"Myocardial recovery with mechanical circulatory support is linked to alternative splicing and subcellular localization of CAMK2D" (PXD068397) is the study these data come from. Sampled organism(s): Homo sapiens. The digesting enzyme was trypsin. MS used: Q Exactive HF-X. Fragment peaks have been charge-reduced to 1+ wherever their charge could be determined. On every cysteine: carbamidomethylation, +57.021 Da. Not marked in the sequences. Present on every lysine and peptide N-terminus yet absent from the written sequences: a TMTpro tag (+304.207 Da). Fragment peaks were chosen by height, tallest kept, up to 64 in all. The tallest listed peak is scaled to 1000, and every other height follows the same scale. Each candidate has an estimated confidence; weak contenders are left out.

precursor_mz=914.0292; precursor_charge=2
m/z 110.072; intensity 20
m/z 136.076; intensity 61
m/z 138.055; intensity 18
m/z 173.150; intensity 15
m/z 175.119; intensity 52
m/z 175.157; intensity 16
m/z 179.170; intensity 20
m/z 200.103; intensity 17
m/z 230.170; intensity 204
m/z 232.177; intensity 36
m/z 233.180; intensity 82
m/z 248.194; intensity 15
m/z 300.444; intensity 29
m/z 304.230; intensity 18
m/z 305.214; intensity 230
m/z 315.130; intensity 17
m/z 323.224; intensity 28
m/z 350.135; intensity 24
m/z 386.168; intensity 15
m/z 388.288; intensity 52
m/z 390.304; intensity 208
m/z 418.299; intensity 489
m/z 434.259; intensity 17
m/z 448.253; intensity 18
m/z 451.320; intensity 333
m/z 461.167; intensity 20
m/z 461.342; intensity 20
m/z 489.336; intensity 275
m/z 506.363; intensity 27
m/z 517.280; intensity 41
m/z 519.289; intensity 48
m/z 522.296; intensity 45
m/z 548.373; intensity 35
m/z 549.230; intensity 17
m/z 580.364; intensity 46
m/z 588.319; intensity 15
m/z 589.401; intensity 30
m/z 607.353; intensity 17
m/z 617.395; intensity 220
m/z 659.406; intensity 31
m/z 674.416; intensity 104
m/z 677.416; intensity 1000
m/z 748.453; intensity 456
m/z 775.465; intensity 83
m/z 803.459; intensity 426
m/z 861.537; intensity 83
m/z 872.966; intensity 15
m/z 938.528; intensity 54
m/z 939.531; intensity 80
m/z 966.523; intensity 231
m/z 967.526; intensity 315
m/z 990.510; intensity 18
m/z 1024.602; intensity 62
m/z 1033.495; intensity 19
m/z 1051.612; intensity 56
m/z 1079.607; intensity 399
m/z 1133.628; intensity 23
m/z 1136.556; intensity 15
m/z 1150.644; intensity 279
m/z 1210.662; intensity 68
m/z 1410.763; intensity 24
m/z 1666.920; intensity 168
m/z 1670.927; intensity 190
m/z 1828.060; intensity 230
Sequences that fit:
* LAQGEYIAPEK (confidence 0.99)
Mods: only the fixed ones
Chemical formula: C71[13C]14H137N15[15N]4O24
Theoretical neutral mass: 1826.0435 Da
Precursor mass error: +0.2 ppm
Share of listed intensity explained: 73%
Order not fixed by the main ion series: none
Fragment assignments: y3+ = 677.416; b1+ = 418.299; y4+ = 748.453; b5+ = 803.459; b7+ = 1079.607; y1+ = 451.320; b8+ = 1150.644; b2+ = 489.336; b6+ = 966.523; cleaved tag = 305.214; b3+ = 617.395; a1+ = 390.304; b4+ = 674.416; a5+ = 775.465; y5+ = 861.537; y8+ = 1210.662; y6+ = 1024.602; imm Y = 136.076; a7+ = 1051.612; a6+ = 938.528; y2+ = 580.364; y3-H2O+ = 659.406; a3+ = 589.401; internal-GEY = 350.135; b8-NH3+ = 1133.628; a2+ = 461.342; internal-AQ = 200.103; internal-QGE = 315.130; internal-AQGE = 386.168